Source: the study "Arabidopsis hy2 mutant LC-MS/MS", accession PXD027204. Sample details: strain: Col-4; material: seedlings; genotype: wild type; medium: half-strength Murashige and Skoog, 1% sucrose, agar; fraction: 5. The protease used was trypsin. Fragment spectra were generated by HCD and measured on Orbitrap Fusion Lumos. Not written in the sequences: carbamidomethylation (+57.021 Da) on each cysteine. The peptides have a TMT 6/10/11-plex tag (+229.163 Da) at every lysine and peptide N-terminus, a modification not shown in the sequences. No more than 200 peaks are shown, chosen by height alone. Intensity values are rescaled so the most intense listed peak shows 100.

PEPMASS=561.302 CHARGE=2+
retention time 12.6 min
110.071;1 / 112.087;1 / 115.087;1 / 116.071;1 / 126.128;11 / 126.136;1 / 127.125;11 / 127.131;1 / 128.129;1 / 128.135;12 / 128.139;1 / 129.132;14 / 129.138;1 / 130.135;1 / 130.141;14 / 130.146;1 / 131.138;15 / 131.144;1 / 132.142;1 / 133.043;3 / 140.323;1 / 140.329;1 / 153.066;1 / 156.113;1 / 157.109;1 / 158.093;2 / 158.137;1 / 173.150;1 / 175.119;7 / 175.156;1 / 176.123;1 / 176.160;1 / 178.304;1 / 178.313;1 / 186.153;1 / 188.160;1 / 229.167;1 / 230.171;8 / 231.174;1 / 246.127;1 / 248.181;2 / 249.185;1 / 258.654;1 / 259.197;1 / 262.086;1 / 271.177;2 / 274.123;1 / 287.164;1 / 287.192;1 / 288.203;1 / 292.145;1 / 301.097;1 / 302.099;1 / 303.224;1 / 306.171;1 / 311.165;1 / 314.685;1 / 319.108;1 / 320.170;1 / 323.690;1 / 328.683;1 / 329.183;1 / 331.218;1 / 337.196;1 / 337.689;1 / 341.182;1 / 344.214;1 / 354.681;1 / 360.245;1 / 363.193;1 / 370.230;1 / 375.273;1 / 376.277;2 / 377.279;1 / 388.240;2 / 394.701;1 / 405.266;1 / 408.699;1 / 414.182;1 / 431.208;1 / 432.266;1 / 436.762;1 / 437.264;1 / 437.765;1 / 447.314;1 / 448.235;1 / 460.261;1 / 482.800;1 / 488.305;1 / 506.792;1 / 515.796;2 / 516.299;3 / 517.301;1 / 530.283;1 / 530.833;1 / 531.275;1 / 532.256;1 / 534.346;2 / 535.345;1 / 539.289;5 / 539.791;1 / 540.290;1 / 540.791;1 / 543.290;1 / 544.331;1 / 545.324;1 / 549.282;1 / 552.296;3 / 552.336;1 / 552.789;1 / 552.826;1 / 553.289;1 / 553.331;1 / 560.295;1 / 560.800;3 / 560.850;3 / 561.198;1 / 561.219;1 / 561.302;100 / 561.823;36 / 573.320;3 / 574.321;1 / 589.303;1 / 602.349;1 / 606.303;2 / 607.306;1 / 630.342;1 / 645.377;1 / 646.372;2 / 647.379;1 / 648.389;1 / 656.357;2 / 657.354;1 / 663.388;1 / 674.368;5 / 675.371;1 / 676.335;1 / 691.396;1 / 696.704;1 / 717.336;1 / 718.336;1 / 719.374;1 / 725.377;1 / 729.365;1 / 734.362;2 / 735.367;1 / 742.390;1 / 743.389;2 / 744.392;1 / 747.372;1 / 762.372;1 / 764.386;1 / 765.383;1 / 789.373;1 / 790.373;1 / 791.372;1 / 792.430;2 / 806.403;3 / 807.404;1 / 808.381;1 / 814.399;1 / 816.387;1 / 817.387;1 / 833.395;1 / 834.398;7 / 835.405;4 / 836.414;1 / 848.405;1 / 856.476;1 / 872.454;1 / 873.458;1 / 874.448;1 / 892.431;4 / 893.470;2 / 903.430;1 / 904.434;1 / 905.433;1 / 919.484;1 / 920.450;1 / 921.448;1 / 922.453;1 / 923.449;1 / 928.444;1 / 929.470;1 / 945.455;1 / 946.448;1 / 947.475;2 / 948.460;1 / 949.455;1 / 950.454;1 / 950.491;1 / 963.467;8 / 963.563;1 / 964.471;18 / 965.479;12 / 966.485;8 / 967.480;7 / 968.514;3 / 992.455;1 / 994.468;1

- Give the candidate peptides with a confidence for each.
  GTQGTCIR, 0.99

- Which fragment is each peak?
  112.087,imm(R-17)
126.128,reporter ion
126.136,reporter ion
127.125,reporter ion
127.131,reporter ion
128.129,reporter ion
128.135,reporter ion
128.139,reporter ion
129.132,reporter ion
129.138,reporter ion
130.135,reporter ion
130.141,reporter ion
130.146,reporter ion
131.138,reporter ion
131.144,reporter ion
132.142,reporter ion isotope
133.043,imm(C(cam))
157.109,y1-18
158.093,y1-17
175.119,y1
176.123,y1 isotope
230.171,intact tag
231.174,intact tag isotope
259.197,a1
271.177,y2-17
287.192,b1
288.203,y2
301.097,int. GTC-18
319.108,int. GTC
360.245,a2
370.230,b2-18
388.240,b2
431.208,y3-17
448.235,y3
488.305,a3
516.299,b3
517.301,b3 isotope
531.275,y4-18
532.256,y4-17
545.324,a4
549.282,y4
552.296,precursor-18^2
552.789,precursor-17^2
553.289,precursor-17^2 isotope
561.302,precursor^2
573.320,b4
574.321,b4 isotope
606.303,y5
607.306,y5 isotope
646.372,a5
647.379,a5 isotope
656.357,b5-18
657.354,b5-18 isotope
674.368,b5
675.371,b5 isotope
717.336,y6-17
718.336,y6-17 isotope
734.362,y6
735.367,y6 isotope
806.403,a6
807.404,a6 isotope
816.387,b6-18
817.387,b6-18 isotope
834.398,b6
835.405,b6 isotope
836.414,b6 2nd isotope
919.484,a7
929.470,b7-18
947.475,b7

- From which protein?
  DNA gyrase subunit B, chloroplastic (GYRBC, Q9SS38), residues 250 to 257; number of other genes with the same peptide: 2.

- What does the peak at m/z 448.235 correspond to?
  The identity of the m/z 448.235 peak is y3: the last 3 residues (CIR), charge 1+.

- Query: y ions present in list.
  y1, y2, y3, y4, y5 and y6.

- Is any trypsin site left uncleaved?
  Zero.